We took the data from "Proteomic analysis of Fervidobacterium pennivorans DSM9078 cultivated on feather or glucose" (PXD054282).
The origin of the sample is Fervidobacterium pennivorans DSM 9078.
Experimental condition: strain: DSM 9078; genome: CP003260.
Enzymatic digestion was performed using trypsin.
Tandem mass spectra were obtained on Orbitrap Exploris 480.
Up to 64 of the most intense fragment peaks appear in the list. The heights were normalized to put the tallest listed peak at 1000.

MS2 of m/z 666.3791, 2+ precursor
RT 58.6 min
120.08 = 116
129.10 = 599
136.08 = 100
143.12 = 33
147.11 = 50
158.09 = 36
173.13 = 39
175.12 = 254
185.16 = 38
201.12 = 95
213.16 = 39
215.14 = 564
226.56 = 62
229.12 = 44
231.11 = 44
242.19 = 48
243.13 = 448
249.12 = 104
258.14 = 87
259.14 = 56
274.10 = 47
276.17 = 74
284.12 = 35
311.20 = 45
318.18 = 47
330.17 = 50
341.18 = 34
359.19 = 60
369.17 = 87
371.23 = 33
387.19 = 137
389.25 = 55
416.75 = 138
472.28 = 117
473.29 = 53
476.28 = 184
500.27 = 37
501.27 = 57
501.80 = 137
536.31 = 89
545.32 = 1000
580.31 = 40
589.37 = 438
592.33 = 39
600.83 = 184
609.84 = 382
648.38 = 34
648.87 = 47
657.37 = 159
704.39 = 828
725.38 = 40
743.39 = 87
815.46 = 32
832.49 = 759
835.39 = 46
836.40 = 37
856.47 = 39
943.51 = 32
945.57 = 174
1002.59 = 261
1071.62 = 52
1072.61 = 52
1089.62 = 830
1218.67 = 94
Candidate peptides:
  LESGLKDLSITR (firm, 99%)
Modifications: none
Error: -1.5 ppm
Intensity explained: 83%
Cleavages seen: 11 of 11
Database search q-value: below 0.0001
Source protein: Methionine--tRNA ligase (metG, H9UC66)
Location: 198-209
Species: Fervidobacterium pennivorans
Neutral mass: 1330.744 Da
Peptide ends: one end was not made by the enzyme
Assignments: 545.32 y10++, 1089.62 y10+, 704.39 y6+, 832.49 y7+, 215.14 a2+, 243.13 b2+, 589.37 y5+, 609.84 y11++, 1002.59 y9+, 175.12 y1+, 600.83 y11-H2O++, 476.28 y4+, 945.57 y8+, 657.37 parent-H2O++, 416.75 y7++, 387.19 b4+, 501.80 y9++, 472.28 a5+, 201.12 int. LS, 1218.67 y11+, 536.31 y10-H2O++, 258.14 int. SGL, 369.17 b4-H2O+, 743.39 b7+, 276.17 y2+, 359.19 a4+, 259.14 y2-NH3+, 389.25 y3+, 473.29 y8++, 1071.62 y10-H2O+, 330.17 b3+, 242.19 int. LK, 274.10 int. ESG, 229.12 int. DL, 725.38 b7-H2O+, 173.13 int. LS-CO, 856.47 b8+, 500.27 b5+, 158.09 y1-NH3+, 815.46 y7-NH3+, 943.51 b9+